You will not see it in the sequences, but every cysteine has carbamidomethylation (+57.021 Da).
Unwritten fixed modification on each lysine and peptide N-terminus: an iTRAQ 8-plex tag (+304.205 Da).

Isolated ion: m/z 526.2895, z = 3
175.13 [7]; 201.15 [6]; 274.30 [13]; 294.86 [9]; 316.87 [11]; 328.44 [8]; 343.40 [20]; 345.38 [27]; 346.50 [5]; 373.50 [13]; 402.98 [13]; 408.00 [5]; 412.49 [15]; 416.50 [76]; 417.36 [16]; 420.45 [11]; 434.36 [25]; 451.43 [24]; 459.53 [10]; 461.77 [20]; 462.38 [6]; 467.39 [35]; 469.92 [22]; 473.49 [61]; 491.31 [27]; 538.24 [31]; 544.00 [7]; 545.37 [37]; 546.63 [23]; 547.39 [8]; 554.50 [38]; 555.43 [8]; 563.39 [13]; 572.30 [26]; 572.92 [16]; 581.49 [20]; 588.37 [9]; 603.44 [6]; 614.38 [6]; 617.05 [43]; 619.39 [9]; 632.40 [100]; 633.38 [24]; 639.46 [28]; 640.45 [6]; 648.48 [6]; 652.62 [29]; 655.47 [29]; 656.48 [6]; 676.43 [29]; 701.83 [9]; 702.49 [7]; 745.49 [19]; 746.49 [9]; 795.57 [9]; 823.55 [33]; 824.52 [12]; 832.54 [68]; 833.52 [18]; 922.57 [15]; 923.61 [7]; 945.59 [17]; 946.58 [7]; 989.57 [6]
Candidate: EGPPFISEAAVR - 99%
Modifications: only the fixed ones; Elemental formula: C64[13C]7H113N18[15N]O21; Precursor mass error: -6.1 ppm; Intensity explained: 57%; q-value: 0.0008; Source protein: ER membrane protein complex subunit 6 (Emc6, A0ABK0LF02)
Peak annotations:
y6 632.40
y4 416.50
b5 832.54
b6 2+ 473.49
b9 2+ 617.05
y5 545.37
b10 2+ 652.62
b2 491.31
y3 345.38
y11 2+ or b8-H2O 2+ 572.30
b1 434.36
y6 M+1 633.38
b8 2+ 581.49
y7 745.49
b5 M+1 833.52
b6 945.59
y4 M+1 417.36
y7 2+ 373.50
y2 274.30
y11-H2O 2+ 563.39
y6 2+ 316.87
y7 M+1 746.49
b3 588.37
y10 2+ 544.00
b6 M+1 946.58
y1 175.13
y9 989.57
y6-H2O 614.38

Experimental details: The origin of the sample is Rattus rattus. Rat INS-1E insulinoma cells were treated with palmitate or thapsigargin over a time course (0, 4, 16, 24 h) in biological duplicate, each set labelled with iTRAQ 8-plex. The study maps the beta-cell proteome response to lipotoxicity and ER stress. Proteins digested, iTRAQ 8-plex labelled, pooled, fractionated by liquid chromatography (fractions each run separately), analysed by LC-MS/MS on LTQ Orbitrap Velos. Recorded for this sample: material: INS-1E insulinoma cells; strain: INS-1E. enzyme=trypsin. Instrument = LTQ Orbitrap Velos; fragmentation = CID. Low-resolution MS/MS; allow 0.5 m/z on fragment masses.